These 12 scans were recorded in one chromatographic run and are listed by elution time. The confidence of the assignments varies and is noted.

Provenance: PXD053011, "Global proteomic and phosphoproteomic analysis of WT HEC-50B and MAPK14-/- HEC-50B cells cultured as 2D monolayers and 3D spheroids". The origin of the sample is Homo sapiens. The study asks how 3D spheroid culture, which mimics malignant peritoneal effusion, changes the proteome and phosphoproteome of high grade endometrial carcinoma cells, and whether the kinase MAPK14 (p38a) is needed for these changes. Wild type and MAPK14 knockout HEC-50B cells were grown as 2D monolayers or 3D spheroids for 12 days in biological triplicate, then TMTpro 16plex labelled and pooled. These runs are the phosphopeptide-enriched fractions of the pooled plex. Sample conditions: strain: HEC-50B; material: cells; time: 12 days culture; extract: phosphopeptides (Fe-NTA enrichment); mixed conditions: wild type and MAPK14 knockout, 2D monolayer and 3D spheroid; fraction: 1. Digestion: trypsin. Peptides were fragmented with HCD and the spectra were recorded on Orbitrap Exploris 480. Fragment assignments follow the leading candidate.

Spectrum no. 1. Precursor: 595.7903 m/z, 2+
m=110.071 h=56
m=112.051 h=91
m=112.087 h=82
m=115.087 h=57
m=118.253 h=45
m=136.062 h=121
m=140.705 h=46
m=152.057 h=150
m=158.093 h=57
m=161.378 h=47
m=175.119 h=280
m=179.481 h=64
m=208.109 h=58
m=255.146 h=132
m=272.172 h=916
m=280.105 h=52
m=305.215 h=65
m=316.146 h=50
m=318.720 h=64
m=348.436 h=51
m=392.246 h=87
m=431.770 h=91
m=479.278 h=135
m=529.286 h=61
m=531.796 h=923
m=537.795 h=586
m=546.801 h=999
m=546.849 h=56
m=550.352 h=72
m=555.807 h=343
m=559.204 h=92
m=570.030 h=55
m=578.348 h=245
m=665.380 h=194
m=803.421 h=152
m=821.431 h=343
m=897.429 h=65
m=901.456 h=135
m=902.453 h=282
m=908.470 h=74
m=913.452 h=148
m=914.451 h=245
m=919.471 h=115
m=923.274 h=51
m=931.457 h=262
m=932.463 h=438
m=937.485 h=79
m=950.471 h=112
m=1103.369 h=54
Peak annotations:
- 112.087: R-17 immonium
- 158.093: y1-17
- 175.119: y1
- 255.146: y2-17
- 272.172: y2
- 305.215: intact tag
- 392.246: b1
- 479.278: b2
- 546.801: precursor-98(2+)
- 550.352: a3
- 578.348: b3
- 665.380: b4
- 821.431: b6-98
Peptide: [+304.2071]-SSVSSS[+79.9663]PR (prob. 0.95)

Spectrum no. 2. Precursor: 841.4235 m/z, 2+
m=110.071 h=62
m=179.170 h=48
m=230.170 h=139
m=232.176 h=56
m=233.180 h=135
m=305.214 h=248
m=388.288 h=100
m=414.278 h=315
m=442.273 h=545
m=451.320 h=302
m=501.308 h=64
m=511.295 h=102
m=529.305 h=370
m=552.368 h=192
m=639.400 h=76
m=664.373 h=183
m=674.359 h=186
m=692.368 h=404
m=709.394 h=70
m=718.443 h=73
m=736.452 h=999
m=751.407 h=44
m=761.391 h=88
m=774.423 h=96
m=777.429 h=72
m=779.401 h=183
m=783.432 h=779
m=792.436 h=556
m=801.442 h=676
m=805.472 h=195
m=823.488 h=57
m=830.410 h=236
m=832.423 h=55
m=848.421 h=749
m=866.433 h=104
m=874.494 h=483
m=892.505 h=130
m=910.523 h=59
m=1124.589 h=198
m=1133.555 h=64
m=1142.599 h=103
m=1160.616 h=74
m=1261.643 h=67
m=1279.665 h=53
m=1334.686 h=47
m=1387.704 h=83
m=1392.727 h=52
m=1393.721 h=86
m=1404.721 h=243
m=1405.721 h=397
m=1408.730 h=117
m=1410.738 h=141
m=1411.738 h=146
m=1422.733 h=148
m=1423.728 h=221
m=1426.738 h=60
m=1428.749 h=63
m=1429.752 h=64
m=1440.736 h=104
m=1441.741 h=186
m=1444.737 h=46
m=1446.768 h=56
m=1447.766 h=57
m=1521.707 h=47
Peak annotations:
- 110.071: H immonium
- 305.214: intact tag
- 414.278: a1
- 442.273: b1
- 451.320: y1
- 501.308: a2
- 511.295: b2-18
- 529.305: b2
- 552.368: y2
- 639.400: y3
- 664.373: a3
- 674.359: b3-18
- 692.368: b3
- 718.443: y4-18
- 736.452: y4
- 751.407: a4
- 761.391: b4-18
- 779.401: b4
- 792.436: precursor-98(2+)
- 805.472: y5-98
- 832.423: precursor-18(2+)
- 848.421: b5-98
- 892.505: y6-98
- 1133.555: b8-98
- 1142.599: y8-98
Peptide: [+304.2071]-HSYSS[+79.9663]PSTK[+304.2071] (prob. 0.98)

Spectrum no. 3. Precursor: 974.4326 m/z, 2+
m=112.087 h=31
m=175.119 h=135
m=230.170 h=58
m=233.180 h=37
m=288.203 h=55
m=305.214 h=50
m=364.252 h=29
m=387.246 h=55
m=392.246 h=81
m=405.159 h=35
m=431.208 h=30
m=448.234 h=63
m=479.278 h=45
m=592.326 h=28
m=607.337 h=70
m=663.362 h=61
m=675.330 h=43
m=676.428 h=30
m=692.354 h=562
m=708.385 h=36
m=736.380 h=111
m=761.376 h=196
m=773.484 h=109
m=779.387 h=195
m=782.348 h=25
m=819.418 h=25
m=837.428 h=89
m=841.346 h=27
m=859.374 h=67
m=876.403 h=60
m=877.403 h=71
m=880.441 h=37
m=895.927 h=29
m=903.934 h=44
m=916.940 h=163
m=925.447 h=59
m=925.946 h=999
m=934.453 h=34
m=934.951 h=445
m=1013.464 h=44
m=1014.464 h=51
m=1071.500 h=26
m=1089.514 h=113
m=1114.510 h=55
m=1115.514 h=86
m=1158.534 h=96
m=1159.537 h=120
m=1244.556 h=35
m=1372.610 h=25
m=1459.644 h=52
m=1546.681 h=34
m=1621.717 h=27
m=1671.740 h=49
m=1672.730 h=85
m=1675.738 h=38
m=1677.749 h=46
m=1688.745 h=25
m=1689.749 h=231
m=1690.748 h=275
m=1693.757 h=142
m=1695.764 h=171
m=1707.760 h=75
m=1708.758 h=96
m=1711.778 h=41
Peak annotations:
- 112.087: R-17 immonium
- 175.119: y1
- 288.203: y2
- 305.214: intact tag
- 364.252: a1
- 392.246: b1
- 405.159: internal PFC[+57.0215]
- 431.208: y3-17
- 448.234: y3
- 479.278: b2
- 607.337: b3
- 675.330: y5-17
- 692.354: y5
- 708.385: a4
- 736.380: b4
- 761.376: y6-98
- 819.418: b5-18
- 837.428: b5
- 841.346: y6-18
- 876.403: y7-98
- 925.447: precursor-98(2+)
- 1013.464: y8-98
- 1014.464: y8-98+i
- 1071.500: b7-18
- 1089.514: b7
- 1114.510: y9-98
- 1158.534: b8-98
- 1159.537: b8-98+i
Peptide: [+304.2071]-SSQETHDS[+79.9663]PFC[+57.0215]LR (prob. 0.99)

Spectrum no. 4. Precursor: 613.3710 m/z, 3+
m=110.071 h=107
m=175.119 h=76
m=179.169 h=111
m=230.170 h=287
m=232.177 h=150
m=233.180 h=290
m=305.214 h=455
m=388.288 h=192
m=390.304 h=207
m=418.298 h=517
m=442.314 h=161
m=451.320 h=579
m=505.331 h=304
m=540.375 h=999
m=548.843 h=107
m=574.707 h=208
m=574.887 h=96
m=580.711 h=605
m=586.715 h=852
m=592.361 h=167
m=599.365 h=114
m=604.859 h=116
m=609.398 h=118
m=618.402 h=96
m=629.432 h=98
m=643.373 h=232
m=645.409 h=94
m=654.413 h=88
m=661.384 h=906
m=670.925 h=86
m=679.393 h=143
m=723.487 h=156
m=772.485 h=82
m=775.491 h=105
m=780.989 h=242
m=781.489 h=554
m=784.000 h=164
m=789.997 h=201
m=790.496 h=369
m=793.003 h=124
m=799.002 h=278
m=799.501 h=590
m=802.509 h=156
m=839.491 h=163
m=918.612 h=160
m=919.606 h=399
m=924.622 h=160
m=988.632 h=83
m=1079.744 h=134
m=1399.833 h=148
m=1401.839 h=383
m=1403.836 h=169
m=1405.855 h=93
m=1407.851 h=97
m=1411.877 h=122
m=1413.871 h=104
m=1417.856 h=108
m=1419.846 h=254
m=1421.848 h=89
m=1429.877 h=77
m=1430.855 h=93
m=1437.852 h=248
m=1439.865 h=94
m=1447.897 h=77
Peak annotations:
- 305.214: intact tag
- 390.304: a1
- 418.298: b1
- 442.314: y2(2+)
- 451.320: y1
- 505.331: b2
- 540.375: y4(2+)
- 574.887: y5-98(2+)
- 580.711: precursor-98(3+)
- 592.361: b3
- 618.402: y6-98(2+)
- 629.432: internal PVK[+304.2071]
- 645.409: b7-98(2+)
- 661.384: b4-98
- 1079.744: y4
Peptide: [+304.2071]-LSSS[+79.9663]PVK[+304.2071]K[+304.2071] (prob. 0.99)

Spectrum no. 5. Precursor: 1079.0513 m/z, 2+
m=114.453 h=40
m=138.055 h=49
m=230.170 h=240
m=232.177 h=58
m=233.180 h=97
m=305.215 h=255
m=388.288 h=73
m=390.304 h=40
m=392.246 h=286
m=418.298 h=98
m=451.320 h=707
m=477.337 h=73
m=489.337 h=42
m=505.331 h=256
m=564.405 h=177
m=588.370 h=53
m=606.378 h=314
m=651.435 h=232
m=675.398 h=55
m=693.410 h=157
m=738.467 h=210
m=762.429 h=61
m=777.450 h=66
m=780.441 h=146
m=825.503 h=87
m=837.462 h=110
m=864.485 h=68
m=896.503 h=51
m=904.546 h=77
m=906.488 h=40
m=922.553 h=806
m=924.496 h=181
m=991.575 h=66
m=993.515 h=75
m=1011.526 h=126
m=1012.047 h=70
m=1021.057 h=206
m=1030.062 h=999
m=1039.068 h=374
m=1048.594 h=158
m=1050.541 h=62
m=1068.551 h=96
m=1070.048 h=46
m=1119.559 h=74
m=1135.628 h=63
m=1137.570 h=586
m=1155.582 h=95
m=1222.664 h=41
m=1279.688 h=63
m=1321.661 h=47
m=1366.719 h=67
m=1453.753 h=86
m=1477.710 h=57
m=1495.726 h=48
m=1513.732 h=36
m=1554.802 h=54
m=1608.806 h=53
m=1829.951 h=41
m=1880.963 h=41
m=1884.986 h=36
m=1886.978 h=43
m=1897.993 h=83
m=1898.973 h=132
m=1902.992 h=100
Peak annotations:
- 305.215: intact tag
- 392.246: b1
- 451.320: y1
- 477.337: a2
- 505.331: b2
- 564.405: y2
- 588.370: b3-18
- 606.378: b3
- 651.435: y3
- 675.398: b4-18
- 693.410: b4
- 738.467: y4
- 762.429: b5-18
- 780.441: b5
- 825.503: y5
- 837.462: b6
- 896.503: a7
- 904.546: y6-18
- 906.488: b7-18
- 922.553: y6
- 924.496: b7
- 991.575: y7-98
- 993.515: b8-18
- 1011.526: b8
- 1030.062: precursor-98(2+)
- 1048.594: y8-98
- 1050.541: b9-18
- 1068.551: b9
- 1070.048: precursor-18(2+)
- 1135.628: y9-98
- 1137.570: b10-98
- 1222.664: y10-98
- 1279.688: y11-98
- 1321.661: b12-98
- 1366.719: y12-98
- 1453.753: y13-98
- 1495.726: b14-98
- 1554.802: y14-98
- 1608.806: b15-98
Peptide: [+304.2071]-SLTSSGSSGS[+79.9663]PSSSIK[+304.2071] (prob. 0.98)

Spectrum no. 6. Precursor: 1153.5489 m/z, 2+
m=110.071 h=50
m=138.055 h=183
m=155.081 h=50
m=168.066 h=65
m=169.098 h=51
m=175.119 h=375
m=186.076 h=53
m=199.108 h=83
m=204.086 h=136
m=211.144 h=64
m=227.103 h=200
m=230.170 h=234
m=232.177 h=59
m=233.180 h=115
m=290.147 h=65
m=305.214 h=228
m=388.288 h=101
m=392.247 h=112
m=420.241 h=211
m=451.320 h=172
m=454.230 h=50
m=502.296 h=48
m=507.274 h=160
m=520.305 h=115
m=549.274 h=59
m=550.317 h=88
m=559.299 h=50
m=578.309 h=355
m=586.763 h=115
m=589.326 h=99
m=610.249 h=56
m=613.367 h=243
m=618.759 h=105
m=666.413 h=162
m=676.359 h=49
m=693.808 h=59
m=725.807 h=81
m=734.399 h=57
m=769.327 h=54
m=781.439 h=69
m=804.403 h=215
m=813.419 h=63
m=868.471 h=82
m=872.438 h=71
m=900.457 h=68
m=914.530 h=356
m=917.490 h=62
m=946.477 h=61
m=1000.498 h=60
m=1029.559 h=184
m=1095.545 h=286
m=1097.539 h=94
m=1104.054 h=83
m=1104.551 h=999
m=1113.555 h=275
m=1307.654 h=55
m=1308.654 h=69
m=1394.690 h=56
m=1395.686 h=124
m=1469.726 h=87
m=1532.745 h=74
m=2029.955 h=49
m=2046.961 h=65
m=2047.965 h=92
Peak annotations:
- 110.071: H immonium
- 175.119: y1
- 290.147: y2
- 305.214: intact tag
- 392.247: b1
- 502.296: b2-18
- 520.305: b2
- 589.326: b3-98
- 613.367: y5
- 676.359: b4-98
- 813.419: b5-98
- 900.457: b6-98
- 914.530: y8
- 1029.559: y9
- 1104.054: precursor-98(2+)
- 1104.551: precursor-98(2+)+i
- 1307.654: y11
- 1308.654: y11+i
- 1394.690: y12
- 1395.686: y12+i
Peptide: [+304.2071]-SQS[+79.9663]SHSYDDSTLPLIDR picked at isotope +1 (prob. 0.65); [+304.2071]-SQSS[+79.9663]HSYDDSTLPLIDR picked at isotope +1 (prob. 0.20)

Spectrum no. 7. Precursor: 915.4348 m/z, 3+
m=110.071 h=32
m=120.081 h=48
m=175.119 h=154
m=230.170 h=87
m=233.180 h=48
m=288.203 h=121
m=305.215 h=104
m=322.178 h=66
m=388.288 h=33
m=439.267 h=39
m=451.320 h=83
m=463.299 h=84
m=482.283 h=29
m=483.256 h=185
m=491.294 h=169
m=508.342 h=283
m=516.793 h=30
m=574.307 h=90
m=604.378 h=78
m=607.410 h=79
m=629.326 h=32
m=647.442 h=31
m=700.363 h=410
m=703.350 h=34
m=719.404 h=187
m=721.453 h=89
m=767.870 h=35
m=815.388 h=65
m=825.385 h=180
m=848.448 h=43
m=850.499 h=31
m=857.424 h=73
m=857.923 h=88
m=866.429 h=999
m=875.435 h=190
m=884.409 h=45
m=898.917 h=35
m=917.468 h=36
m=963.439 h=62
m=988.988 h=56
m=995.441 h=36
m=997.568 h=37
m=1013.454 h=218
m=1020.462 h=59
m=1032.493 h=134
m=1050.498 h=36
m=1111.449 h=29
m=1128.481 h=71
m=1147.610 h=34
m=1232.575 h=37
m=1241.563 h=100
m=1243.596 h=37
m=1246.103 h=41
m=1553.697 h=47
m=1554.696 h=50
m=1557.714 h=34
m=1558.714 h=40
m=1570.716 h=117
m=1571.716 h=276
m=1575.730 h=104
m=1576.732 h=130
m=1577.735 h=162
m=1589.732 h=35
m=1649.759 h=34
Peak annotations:
- 120.081: F immonium
- 305.215: intact tag
- 451.320: y1
- 482.283: b5(2+)
- 508.342: y2
- 516.793: b6-98(2+)
- 574.307: b7-98(2+)
- 607.410: y3
- 703.350: b9-98(2+)
- 721.453: y4
- 767.870: b10-98(2+)
- 825.385: b11-98(2+)
- 850.499: y5
- 898.917: b12-98(2+)
- 963.439: b13-98(2+)
- 997.568: y6
- 1020.462: b14-98(2+)
- 1147.610: b7-98
- 1649.759: b11-98
Peptide: [+304.2071]-PYRIES[+79.9663]DEEEDFENVGK[+304.2071] (prob. 0.99)

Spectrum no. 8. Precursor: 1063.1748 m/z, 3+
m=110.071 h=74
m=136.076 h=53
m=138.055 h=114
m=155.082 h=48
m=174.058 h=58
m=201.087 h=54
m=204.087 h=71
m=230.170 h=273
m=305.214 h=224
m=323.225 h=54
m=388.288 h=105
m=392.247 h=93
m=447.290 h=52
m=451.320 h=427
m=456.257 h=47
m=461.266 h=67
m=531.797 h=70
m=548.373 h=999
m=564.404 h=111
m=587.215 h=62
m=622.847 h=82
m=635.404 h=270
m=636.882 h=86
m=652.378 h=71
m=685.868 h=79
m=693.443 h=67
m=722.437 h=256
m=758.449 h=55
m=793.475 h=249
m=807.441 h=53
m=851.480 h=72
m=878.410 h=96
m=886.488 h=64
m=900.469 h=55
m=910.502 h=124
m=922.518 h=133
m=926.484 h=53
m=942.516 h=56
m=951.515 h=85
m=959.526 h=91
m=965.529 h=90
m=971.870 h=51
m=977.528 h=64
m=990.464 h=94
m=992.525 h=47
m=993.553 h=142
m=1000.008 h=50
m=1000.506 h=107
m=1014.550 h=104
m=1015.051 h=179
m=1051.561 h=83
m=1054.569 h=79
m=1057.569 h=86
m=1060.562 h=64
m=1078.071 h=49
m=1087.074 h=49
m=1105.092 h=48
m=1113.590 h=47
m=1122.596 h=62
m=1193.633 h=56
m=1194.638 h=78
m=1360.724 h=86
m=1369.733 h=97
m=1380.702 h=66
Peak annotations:
- 201.087: internal EA
- 305.214: intact tag
- 392.247: b1
- 447.290: b3-98(2+)
- 451.320: y1
- 461.266: b2-98
- 531.797: b4(2+)
- 548.373: y2
- 622.847: b6-98(2+)
- 635.404: y3
- 722.437: y4
- 793.475: y5
- 922.518: y6
- 993.553: y7
- 1122.596: y8
- 1193.633: y9
- 1194.638: y9+i
Peptide: [+304.2071]-SS[+79.9663]K[+304.2071]AS[+79.9663]LGS[+79.9663]LEGEAEAEASSPK[+304.2071] (prob. 0.95); [+304.2071]-S[+79.9663]SK[+304.2071]AS[+79.9663]LGS[+79.9663]LEGEAEAEASSPK[+304.2071] (prob. 0.05)

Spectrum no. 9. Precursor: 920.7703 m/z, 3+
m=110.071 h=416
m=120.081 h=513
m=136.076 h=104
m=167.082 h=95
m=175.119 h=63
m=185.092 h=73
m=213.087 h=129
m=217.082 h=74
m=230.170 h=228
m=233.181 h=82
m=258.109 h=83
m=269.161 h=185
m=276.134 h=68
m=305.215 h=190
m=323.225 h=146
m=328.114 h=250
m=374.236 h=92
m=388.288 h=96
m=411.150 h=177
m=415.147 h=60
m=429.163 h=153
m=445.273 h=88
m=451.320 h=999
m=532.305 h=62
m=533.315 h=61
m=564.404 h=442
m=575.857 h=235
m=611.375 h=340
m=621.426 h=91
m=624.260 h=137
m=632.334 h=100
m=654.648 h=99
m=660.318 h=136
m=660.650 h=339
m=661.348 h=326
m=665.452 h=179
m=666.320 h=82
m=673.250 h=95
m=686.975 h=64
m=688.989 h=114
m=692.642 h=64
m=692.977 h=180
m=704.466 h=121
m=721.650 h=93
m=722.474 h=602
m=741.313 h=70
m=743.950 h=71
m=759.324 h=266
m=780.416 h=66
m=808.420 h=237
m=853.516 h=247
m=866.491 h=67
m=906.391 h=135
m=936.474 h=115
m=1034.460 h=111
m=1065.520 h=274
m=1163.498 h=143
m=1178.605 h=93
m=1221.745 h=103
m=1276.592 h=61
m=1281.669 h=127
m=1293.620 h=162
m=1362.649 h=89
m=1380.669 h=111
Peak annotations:
- 120.081: F immonium
- 167.082: internal SP-18
- 185.092: internal SP
- 213.087: internal PD
- 217.082: internal SE
- 258.109: internal QE
- 276.134: internal FQ
- 305.215: intact tag
- 328.114: internal PDD
- 415.147: internal DSPD
- 429.163: internal PDDT
- 445.273: b2-98
- 451.320: y1
- 532.305: b3-98
- 564.404: y2
- 632.334: y9-18(2+)
- 661.348: b4-98
- 665.452: y3
- 704.466: y4-18
- 722.474: y4
- 741.313: b4-18
- 759.324: b4
- 808.420: b5-98
- 853.516: y5
- 906.391: b5
- 936.474: b6-98
- 1034.460: b6
- 1065.520: y16(2+)
- 1163.498: b7
- 1178.605: b8-98
- 1276.592: b8
- 1281.669: y9
- 1293.620: b9-98
- 1380.669: b10-98
Peptide: [+304.2071]-S[+79.9663]ASEFQELDSPDDTMGTIK[+304.2071] picked at isotope +1 (prob. 0.90); [+304.2071]-SAS[+79.9663]EFQELDSPDDTMGTIK[+304.2071] picked at isotope +1 (prob. 0.10)

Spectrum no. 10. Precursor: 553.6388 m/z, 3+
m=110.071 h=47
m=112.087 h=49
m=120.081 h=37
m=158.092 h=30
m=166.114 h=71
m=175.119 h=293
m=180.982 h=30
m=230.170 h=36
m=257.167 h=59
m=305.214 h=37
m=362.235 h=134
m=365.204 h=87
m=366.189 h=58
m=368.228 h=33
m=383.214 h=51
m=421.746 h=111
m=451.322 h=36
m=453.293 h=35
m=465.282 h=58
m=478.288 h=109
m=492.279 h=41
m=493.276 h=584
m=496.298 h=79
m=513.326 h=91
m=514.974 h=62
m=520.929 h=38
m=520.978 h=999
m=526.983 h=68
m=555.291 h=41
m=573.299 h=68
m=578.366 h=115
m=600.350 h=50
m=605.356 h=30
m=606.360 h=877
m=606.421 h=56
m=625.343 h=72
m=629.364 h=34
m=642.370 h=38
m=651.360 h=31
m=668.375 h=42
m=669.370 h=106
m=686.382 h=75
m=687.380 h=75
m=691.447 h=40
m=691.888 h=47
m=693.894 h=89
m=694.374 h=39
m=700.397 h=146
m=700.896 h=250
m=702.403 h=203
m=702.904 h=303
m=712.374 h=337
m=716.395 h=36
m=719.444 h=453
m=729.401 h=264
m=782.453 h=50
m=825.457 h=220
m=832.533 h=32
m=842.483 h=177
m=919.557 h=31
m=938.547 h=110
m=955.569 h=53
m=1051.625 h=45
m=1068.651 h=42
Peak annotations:
- 112.087: R-17 immonium
- 158.092: y1-17
- 166.114: y2(2+)
- 175.119: y1
- 257.167: y4-98(2+)
- 305.214: intact tag
- 362.235: b1
- 365.204: y6-98(2+)
- 421.746: y7-98(2+)
- 465.282: a2
- 478.288: y8-98(2+)
- 493.276: b2
- 513.326: y4-98
- 520.978: precursor-98(3+)
- 578.366: a3
- 600.350: y10-98(2+)
- 606.360: b3
- 642.370: y5-98
- 691.447: a4
- 719.444: b4
- 729.401: y6-98
- 832.533: b5
- 842.483: y7-98
- 919.557: b6
- 955.569: y8-98
- 1068.651: y9-98
Peptide: [+304.2071]-GMILLSELS[+79.9663]RR (prob. 0.99)

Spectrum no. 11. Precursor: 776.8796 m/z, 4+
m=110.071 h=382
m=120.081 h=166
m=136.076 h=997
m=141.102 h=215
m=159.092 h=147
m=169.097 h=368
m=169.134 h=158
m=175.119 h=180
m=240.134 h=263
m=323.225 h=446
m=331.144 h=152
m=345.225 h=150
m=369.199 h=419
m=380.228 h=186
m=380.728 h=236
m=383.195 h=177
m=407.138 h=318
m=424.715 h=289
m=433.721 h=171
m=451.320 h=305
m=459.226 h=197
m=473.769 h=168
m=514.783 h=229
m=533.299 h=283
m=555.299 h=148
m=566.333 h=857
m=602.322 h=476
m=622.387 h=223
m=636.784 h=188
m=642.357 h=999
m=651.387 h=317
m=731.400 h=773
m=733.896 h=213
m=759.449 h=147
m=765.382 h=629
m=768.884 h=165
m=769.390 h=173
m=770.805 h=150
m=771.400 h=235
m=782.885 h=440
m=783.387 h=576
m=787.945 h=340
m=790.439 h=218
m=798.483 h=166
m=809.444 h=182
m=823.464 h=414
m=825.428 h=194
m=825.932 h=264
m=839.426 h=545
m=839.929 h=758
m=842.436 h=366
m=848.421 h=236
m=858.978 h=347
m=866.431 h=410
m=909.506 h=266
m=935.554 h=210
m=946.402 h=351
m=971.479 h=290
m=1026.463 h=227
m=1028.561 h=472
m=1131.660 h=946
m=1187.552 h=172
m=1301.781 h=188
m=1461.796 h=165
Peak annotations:
- 120.081: F immonium
- 159.092: W immonium
- 175.119: y1
- 240.134: internal PAA
- 345.225: y3
- 514.783: b6-98(2+)
- 602.322: b2-17
- 642.357: y6
- 733.896: b10-98(2+)
- 771.400: y7
- 782.885: b10(2+)
- 783.387: b10(2+)+i
- 790.439: b11-98(2+)
- 839.426: b11(2+)
- 839.929: b11(2+)+i
- 842.436: y8
- 971.479: y9
- 1028.561: b6-98
- 1187.552: y11
Peptide: [+304.2071]-WQRPSS[+79.9663]PPPFLPAASEEAEPAEGLR picked at isotope +1 (prob. 0.70); [+304.2071]-WQRPS[+79.9663]SPPPFLPAASEEAEPAEGLR picked at isotope +1 (prob. 0.20)

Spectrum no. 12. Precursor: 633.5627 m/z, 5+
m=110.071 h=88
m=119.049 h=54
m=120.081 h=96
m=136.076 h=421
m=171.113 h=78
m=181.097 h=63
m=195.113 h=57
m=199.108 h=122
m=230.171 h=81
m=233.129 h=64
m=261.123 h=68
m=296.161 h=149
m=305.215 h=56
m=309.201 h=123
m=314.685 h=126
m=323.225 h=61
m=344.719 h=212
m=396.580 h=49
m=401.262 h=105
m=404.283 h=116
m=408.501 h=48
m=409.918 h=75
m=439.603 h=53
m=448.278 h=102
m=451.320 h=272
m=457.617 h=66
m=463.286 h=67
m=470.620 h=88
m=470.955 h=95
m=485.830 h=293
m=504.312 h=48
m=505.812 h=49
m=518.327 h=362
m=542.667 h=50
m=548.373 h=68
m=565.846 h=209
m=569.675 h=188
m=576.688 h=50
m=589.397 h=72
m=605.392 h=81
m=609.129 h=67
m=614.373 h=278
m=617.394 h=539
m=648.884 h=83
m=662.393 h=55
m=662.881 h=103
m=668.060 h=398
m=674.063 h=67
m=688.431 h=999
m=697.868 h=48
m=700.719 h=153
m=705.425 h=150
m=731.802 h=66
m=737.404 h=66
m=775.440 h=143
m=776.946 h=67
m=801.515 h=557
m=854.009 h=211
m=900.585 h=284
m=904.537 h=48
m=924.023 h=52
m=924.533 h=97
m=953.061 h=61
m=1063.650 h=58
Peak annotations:
- 136.076: Y immonium
- 171.113: internal VA
- 181.097: internal PT-18
- 195.113: internal PP
- 199.108: internal PT
- 233.129: internal YP-28
- 261.123: internal YP
- 296.161: internal PPT
- 305.215: intact tag
- 404.283: b1
- 409.918: y5(3+)
- 451.320: y1
- 485.830: y3(2+)
- 518.327: b2
- 565.846: y4(2+)
- 589.397: a3
- 614.373: y5(2+)
- 617.394: b3
- 648.884: y6-98(2+)
- 688.431: b4
- 697.868: y6(2+)
- 700.719: y13(3+)
- 705.425: y7-98(2+)
- 801.515: b5
- 854.009: y10-98(2+)
- 900.585: b6
- 904.537: y11-98(2+)
- 953.061: y12-98(2+)
- 1063.650: b7
Peptide: [+304.2071]-VNVALVYPPTPTVIS[+79.9663]PC[+57.0215]SK[+304.2071]K[+304.2071] picked at isotope +1 (prob. 0.99)